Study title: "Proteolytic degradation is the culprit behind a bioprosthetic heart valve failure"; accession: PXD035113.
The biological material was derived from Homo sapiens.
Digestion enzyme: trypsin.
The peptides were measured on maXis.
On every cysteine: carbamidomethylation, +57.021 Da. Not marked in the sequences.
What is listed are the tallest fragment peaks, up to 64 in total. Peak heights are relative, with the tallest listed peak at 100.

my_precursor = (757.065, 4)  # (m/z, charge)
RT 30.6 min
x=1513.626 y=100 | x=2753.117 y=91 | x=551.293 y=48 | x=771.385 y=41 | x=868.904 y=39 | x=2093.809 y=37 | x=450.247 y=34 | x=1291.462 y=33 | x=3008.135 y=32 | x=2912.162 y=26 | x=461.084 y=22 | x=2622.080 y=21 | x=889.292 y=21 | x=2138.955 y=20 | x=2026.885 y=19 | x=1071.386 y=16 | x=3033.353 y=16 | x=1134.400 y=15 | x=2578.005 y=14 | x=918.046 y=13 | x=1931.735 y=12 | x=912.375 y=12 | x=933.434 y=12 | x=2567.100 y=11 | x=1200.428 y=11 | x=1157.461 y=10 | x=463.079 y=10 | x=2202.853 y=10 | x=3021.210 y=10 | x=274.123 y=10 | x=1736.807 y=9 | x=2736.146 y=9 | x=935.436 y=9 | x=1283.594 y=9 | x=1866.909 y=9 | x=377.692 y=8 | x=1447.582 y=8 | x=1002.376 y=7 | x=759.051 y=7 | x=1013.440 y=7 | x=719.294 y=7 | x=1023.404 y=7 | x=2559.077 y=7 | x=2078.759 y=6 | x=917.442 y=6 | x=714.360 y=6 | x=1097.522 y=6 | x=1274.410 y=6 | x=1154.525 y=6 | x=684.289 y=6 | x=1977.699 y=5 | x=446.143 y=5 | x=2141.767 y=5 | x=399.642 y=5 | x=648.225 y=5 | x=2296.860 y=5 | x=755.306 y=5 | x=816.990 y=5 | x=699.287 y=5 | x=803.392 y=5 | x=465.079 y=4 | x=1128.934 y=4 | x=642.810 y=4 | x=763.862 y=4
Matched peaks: nothing assigned
Plausible peptides: not identified
Precursor neutral mass: 3024.231 Da